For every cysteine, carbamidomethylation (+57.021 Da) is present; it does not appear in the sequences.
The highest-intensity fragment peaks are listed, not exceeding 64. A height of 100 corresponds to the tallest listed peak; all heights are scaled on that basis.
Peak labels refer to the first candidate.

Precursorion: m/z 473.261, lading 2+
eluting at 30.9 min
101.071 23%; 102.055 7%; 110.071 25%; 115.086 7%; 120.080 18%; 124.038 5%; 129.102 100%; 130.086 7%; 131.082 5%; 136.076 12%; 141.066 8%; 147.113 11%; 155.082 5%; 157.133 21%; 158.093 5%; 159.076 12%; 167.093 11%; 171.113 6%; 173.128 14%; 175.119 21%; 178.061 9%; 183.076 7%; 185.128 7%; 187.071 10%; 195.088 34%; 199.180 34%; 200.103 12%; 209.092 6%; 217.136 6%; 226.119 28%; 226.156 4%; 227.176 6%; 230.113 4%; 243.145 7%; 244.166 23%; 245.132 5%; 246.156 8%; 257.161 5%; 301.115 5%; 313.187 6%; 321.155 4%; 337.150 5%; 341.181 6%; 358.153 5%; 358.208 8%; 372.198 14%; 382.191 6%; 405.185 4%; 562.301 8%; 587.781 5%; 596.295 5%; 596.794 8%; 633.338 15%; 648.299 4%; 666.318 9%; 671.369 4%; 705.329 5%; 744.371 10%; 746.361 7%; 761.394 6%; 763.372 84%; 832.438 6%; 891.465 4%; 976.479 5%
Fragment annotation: {"y1+ +K": 147.113, "y2+ +P": 244.166, "y3+ +N": 358.208, "y5+ +GF": 562.301, "y6+ +A": 633.338, "y7+ +Q": 761.394, "y8+ +A": 832.438, "b2+ +LA": 185.128, "b3+ +Q": 313.187, "y1-H2O+": 129.102, "y1-NH3+": 130.086, "y2-H2O+": 226.156, "y3-NH3+": 341.181, "y7-NH3+": 744.371, "a2+": 157.133, "imm Q": 101.071, "imm F": 120.080}
Matches:
#1 LAQAGFNPK (99%)
Modifications: none
Molecular formula: C43H68N12O12
Calculated monoisotopic mass: 944.5080 Da
Backbone bonds with an ion: 7 of 8
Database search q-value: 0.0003
Source protein: Extra-cytoplasmic Solute Receptor (bug, Q1LQA1)
Protein's organism: Cupriavidus metallidurans
Order not fixed by the main ion series: G5-F6

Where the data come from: Sample species: Cupriavidus metallidurans CH34. Sample details: medium: Tris-buffered mineral salt medium with sodium gluconate. Digestion was done with trypsin. How were the spectra acquired? On Orbitrap Exploris 480, using HCD.